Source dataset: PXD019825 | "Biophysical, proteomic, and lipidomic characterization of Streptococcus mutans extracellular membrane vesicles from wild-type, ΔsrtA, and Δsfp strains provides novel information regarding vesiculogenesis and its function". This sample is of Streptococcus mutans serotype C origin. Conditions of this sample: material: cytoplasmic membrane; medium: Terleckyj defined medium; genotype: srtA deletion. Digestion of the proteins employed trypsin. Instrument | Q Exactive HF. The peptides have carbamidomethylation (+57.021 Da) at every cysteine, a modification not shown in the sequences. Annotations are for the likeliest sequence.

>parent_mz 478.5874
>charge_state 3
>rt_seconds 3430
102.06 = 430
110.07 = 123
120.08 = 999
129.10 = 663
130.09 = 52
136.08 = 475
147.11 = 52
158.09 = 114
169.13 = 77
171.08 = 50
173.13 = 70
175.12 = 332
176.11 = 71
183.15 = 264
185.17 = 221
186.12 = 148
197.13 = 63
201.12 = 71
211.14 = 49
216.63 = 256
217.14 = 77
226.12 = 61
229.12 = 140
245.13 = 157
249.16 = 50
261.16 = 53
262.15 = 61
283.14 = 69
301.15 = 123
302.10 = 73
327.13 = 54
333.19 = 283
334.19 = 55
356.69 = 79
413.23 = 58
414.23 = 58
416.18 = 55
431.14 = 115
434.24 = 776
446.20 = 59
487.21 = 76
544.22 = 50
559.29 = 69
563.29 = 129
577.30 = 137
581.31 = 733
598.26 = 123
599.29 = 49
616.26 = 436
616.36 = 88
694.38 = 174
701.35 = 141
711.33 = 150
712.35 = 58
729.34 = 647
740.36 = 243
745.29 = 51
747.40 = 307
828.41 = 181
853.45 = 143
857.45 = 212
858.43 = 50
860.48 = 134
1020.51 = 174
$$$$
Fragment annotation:
mz,ion
120.08,F immonium
136.08,Y immonium
158.09,y1-NH3
175.12,y1
245.13,y2-NH3
262.15,y2
301.15,GDK internal
327.13,YY internal
333.19,y3
414.23,b4
434.24,y4
559.29,b5-H2O
563.29,y5-H2O
577.30,b5
581.31,y5
694.38,y6
740.36,b6
853.45,b7
857.45,y7
1020.51,y8
Possible peptides:
- LGDKYYLFTASR [0.99]
Chemical formula: C67H100N16O19
Calculated mass: 1432.7351 Da
Mass error: +3.7 ppm
Bonds covered: 8 of 11
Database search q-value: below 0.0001
Organism: Streptococcus mutans
Neutral mass: 1432.740 Da
Order not shown by the fragments: L1-K4